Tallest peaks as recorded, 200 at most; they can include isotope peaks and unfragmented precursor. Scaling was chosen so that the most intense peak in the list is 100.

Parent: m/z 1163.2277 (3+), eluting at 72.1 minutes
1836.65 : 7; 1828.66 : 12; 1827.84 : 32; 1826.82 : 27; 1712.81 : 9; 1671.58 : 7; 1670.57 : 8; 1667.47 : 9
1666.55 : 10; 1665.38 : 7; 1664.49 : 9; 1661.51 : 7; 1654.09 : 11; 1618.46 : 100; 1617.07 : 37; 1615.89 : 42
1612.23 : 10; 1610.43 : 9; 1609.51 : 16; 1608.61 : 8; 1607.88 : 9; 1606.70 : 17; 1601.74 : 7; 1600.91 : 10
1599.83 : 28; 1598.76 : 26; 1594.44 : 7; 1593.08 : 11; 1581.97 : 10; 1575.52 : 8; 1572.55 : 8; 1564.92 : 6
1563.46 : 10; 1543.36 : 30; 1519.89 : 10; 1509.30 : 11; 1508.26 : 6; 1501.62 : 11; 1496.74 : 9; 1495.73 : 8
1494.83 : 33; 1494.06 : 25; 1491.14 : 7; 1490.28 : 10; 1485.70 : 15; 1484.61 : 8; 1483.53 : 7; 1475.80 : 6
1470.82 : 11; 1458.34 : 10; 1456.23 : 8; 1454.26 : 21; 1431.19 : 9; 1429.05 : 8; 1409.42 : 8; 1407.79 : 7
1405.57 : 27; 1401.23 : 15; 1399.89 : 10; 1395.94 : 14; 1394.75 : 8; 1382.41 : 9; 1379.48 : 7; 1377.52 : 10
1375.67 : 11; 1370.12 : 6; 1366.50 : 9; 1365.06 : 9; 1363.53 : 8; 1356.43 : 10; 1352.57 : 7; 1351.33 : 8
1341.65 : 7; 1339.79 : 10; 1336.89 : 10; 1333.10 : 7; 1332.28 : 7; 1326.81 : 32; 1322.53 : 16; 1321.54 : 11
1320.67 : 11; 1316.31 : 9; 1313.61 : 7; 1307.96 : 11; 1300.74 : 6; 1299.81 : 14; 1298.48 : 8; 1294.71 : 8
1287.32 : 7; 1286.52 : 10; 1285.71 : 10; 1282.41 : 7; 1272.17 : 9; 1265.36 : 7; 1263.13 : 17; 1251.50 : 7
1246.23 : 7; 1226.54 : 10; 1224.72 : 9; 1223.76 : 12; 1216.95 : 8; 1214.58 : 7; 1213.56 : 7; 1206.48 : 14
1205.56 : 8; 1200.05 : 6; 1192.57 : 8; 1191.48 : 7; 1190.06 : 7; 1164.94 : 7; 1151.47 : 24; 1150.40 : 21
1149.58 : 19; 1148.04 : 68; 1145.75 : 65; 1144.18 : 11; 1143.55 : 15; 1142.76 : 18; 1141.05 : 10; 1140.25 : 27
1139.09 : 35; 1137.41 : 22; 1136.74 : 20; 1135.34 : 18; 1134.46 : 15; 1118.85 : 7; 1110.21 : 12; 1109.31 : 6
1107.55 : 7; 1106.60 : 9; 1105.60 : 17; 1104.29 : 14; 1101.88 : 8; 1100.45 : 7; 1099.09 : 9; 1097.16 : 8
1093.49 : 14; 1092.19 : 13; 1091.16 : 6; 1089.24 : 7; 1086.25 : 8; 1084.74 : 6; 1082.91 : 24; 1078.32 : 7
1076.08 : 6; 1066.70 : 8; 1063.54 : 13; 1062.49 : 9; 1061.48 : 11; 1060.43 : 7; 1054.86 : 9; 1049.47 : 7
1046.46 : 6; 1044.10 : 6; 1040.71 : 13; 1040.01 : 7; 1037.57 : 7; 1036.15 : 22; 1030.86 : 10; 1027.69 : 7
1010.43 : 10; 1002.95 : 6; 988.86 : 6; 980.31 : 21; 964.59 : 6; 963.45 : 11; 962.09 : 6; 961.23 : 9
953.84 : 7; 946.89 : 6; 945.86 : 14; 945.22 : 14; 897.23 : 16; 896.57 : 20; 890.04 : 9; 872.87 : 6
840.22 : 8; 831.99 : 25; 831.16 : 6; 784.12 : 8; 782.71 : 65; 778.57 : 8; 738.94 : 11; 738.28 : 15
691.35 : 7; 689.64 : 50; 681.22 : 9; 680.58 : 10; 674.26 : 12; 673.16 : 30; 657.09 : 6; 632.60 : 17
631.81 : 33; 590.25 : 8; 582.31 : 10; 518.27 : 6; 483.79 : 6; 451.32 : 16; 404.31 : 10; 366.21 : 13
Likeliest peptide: (tmtpro)-VWTSGQVEEYDLDADDINS(ph)RVEMK(tmtpro), 65%; other, 35%
Measured neutral mass: 3486.661 Da
Annotation:
- 404.31: b1
- 451.32: y1
- 518.27: y6-98^2
- 582.31: y2
- 590.25: b2
- 631.81: y8-98^2
- 689.64: y9-98^2
- 691.35: b3
- 778.57: b4
- 782.71: y11-98^2
- 963.45: b6
- 964.59: b6+i
- 1002.95: y14^2
- 1084.74: y15^2
- 1213.56: y17^2
- 1263.13: y18^2
- 1320.67: b9
- 1321.54: b9+i
- 1326.81: y19^2
- 1339.79: b20^2
- 1475.80: y9
- 1598.76: b11
- 1599.83: b11+i
- 1826.82: b13
- 1827.84: b13+i

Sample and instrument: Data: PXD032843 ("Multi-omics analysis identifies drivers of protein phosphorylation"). The sample material stems from Mus musculus. Recorded for this sample: strain: Collaborative Cross strains (mixed in multiplex); material: kidney; treatment: fasted 6 hours; extract: Fe-NTA phosphopeptide enrichment; multiplexed samples: male and female mice of 58 Collaborative Cross strains plus pooled reference. The proteins were cleaved with Lys-C. The fragmentation method was CID. Fragment tolerance: 0.5 m/z.